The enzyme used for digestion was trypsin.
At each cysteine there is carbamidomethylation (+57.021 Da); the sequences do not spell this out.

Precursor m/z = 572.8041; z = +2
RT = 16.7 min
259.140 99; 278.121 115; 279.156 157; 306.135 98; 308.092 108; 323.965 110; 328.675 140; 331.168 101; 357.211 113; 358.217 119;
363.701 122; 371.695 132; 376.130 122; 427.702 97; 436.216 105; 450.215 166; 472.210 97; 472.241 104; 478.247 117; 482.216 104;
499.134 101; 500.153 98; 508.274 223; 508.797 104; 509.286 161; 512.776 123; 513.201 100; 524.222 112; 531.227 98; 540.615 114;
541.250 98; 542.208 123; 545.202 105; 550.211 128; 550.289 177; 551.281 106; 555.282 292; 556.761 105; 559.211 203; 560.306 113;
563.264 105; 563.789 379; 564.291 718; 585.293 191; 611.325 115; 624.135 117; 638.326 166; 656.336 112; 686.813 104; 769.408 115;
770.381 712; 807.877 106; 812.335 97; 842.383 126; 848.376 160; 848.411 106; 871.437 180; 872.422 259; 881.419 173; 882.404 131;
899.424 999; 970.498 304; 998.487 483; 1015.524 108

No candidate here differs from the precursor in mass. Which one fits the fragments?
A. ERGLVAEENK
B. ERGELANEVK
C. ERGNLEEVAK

B

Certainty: 99%
Assignments:
328.675,b6^2
357.211,y3-H2O
450.215,b8^2
472.210,b4
472.241,y4-NH3
508.274,y9^2
560.306,y5
563.789,p-H2O^2
564.291,p-NH3^2
585.293,b5
638.326,b6-H2O
656.336,b6
770.381,b7
881.419,b8-H2O
882.404,b8-NH3
899.424,b8
970.498,a9
998.487,b9